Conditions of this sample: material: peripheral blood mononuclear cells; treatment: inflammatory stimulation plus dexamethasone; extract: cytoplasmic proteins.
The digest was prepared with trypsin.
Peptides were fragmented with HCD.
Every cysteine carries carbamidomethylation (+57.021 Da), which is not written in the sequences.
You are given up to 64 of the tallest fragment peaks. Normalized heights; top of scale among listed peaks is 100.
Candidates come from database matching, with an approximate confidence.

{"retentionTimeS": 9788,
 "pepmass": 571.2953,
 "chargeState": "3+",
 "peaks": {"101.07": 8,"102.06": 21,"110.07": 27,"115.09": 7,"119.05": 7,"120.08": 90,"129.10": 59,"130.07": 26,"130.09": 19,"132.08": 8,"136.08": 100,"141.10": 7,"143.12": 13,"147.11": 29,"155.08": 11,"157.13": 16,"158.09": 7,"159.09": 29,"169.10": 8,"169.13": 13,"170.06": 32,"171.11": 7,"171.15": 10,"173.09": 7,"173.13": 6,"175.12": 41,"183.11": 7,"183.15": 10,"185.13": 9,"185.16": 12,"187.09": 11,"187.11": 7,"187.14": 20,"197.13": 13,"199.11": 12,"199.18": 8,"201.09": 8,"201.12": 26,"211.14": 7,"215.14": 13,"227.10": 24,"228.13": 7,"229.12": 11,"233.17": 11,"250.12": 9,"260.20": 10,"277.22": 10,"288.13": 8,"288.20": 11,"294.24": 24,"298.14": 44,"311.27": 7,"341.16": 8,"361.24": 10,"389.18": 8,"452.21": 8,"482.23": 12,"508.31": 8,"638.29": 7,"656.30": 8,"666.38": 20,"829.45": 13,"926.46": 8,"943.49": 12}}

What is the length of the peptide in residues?
Length: 15 residues.

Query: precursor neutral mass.
M = (m/z − 1.00728) × 3 = 1710.864 Da.

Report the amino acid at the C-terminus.
That is lysine (K).

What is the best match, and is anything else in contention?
{"WTAPEAINYGTFTIK": "secure, 99%"}

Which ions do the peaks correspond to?
102.06 Imm-E
120.08 Imm-F
129.10 y1-18
130.09 y1-17
136.08 Imm-Y
147.11 y1
159.09 Imm-W
260.20 y2
288.13 b2
298.14 int APE
341.16 b3-18
361.24 y3
508.31 y4
638.29 b6-18
656.30 b6
666.38 y6
829.45 y7
926.46 y8-17
943.49 y8

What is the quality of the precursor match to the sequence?
The calculated value is m/z 571.2945, and the resulting error is +1.4 ppm.

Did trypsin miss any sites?
Count: 0.

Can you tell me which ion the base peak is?
The peak at m/z 136.08 belongs to Imm-Y, i.e. the immonium ion of tyrosine.